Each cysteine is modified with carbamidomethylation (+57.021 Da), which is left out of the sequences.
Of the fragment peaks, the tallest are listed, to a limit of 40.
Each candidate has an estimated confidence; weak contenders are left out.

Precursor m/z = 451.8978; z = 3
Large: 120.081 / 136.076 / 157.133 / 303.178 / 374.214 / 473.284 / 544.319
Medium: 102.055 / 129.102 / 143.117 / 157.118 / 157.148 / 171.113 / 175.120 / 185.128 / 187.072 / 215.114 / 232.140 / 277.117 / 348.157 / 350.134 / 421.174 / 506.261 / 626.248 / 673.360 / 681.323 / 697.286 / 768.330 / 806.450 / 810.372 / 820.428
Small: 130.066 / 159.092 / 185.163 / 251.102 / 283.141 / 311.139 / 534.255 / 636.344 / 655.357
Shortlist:
* AIADYFEAVAAGR, firm
PTMs: none; Formula: C61H92N16O19; Bond coverage: 9 of 12; Observed mass: 1352.672 Da
Annotation: 374.214 (y4), 157.133 (a2), 544.319 (y6), 473.284 (y5), 120.081 (imm. F), 136.076 (imm. Y), 303.178 (y3), 102.055 (imm. E), 673.360 (y7), 185.128 (b2), 143.117 (int. AV-28), 232.140 (y2), 820.428 (y8), 810.372 (b7), 175.120 (y1), 350.134 (int. ADY), 171.113 (int. AV), 215.114 (y2-17), 681.323 (b6), 506.261 (a5), 277.117 (int. FE), 348.157 (int. FEA), 187.072 (int. AD), 534.255 (b5), 283.141 (int. YF-28), 655.357 (y7-18), 311.139 (int. YF)

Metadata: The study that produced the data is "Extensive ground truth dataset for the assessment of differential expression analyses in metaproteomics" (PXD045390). Proteolysis: trypsin. MS instrument: Orbitrap Exploris 480 | fragmentation: HCD.